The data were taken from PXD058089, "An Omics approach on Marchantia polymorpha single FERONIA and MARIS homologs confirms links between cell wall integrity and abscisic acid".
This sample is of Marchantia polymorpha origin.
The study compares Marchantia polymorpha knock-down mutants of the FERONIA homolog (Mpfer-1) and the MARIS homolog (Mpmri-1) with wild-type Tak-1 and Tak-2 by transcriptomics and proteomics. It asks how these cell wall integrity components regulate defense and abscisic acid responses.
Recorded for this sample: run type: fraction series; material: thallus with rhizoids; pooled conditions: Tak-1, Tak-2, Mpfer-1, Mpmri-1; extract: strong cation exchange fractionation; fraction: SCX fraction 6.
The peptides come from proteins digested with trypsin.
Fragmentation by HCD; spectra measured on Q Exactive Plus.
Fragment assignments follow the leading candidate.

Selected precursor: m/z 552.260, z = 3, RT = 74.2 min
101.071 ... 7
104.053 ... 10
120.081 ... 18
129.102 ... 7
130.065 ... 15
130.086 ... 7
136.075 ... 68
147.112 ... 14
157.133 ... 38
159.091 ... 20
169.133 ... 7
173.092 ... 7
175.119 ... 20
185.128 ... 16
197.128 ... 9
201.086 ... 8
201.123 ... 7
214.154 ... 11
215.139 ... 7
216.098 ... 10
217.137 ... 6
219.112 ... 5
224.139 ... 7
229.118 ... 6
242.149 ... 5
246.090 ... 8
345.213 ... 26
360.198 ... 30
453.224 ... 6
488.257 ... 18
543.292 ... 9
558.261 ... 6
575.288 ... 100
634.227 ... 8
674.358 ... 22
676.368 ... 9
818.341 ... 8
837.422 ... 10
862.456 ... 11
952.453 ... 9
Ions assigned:
y(1) +R: 175.119
y(3) +GQ: 360.198
y(4) +Q: 488.257
y(5) +S: 575.288
y(6) +V: 674.358
y(7) +Y: 837.422
y(8) +D: 952.453
b(2) +AI: 185.128
b(7): 818.341
y(5)-NH3: 558.261
a(2): 157.133
internal-SQ: 216.098
internal-MN: 246.090
imm. Q: 101.071
imm. M: 104.053
imm. Y: 136.075
imm. W: 159.091
Rank 1: AIMNSWDYVSQGQR
Probability correct: 99%
Other possibilities: none found
Chemical formula: C71H107N21O23S | Calculated mass: 1653.7569 Da | Bond coverage: 8 of 13 | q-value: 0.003 | Peptide ends: one end was not made by the enzyme